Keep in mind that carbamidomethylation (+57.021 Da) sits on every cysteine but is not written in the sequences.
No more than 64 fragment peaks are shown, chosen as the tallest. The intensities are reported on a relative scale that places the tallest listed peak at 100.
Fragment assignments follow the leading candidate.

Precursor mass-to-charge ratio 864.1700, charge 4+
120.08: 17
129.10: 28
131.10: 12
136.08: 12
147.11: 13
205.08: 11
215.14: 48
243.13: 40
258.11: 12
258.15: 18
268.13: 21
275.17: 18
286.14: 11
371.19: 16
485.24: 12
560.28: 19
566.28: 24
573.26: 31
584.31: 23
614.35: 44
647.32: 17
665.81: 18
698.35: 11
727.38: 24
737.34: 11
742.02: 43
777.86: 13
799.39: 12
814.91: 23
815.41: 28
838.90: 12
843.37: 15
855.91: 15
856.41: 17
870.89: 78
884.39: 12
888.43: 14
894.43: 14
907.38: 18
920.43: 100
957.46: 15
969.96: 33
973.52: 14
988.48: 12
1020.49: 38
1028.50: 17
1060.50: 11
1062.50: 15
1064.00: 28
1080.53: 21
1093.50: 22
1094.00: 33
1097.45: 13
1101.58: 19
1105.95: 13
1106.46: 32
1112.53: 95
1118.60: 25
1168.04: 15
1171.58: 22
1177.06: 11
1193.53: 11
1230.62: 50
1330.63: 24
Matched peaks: y1 = 147.11, y2 = 275.17, y5 = 614.35, y11 = 1330.63, y11++ = 665.81, y13++ = 777.86, y15++ = 870.89, y16++ = 920.43, y17++ = 969.96, y18++ = 1020.49, y19++ = 1064.00, y20++ = 1112.53, y20+++ = 742.02, y21++ = 1177.06, y25+++ = 957.46, y27+++ = 1028.50, b2 = 243.13, b3 = 371.19, b4 = 485.24, b5 = 584.31, b6 = 698.35, b9 = 1101.58, b10 = 1230.62, b28+++ = 1060.50, y1-H2O = 129.10, y2-NH3 = 258.15, y15-CH4SO++ = 838.90, y16-CH4SO++ = 888.43, y18-CH4SO++ = 988.48, y20-CH4SO++ = 1080.53, y21-H2O++ = 1168.04, b14-NH3++ = 799.39, a2 = 215.14, EQ internal = 258.11, PST-H2O internal = 268.13, PST internal = 286.14, imm F = 120.08
Match: LEQNVNKFQEPSTVVGESHPM[+15.9949]DVEEPLEQK (confident)
Error: +3.0 ppm | Matched intensity: 67% | Bond coverage: 17 of 29 | Observed mass: 3452.651 Da | Order taken from the database: L1-E2, K7-Q9, G16-E17, S18-H19, P20-E25, P26-E28

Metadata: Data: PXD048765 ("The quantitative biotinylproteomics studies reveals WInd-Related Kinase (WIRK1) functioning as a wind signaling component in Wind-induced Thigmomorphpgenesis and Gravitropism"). Material from Arabidopsis thaliana was analysed. MS/MS acquired on Orbitrap Fusion Lumos.